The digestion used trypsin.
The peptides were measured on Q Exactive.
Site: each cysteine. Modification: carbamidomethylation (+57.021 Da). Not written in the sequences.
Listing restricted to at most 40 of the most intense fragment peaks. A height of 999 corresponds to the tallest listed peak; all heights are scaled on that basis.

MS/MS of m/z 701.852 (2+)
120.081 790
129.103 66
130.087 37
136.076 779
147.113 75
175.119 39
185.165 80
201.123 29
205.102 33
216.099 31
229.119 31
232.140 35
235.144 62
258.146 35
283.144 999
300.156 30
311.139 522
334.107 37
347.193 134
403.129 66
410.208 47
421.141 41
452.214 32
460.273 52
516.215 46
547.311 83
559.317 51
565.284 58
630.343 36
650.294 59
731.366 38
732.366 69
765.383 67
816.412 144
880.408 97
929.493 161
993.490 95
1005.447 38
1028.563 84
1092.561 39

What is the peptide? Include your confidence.
1. FYVIDAM[+15.9949]SIAEK, very high

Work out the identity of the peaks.
120.081: imm. F, 129.103: y1-H2O, 130.087: y1-NH3, 136.076: imm. Y, 147.113: y1, 201.123: internal SI, 229.119: internal ID, 258.146: y2-H2O, 283.144: a2, 300.156: internal IDA, 311.139: b2, 334.107: internal DAM[+15.9949], 347.193: y3, 410.208: b3, 421.141: internal DAM[+15.9949]S, 460.273: y4, 547.311: y5, 630.343: y6-CH4SO, 765.383: y7, 816.412: y8-CH4SO, 880.408: y8, 929.493: y9-CH4SO, 993.490: y9, 1028.563: y10-CH4SO, 1092.561: y10

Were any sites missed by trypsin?
None were missed.

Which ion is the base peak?
m/z 283.144: a2, the first 2 residues (FY), charge 1+, minus CO.

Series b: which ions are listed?
b2 and b3.

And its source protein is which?
Putative 2-oxoacid-flavodoxin fused oxidoreductase:conserved protein 4Fe-4S cluster binding protein (ydbK, A0A0B7GX55, Treponema phagedenis), residues 547 to 558; the same sequence is also encoded elsewhere (other genes: 1).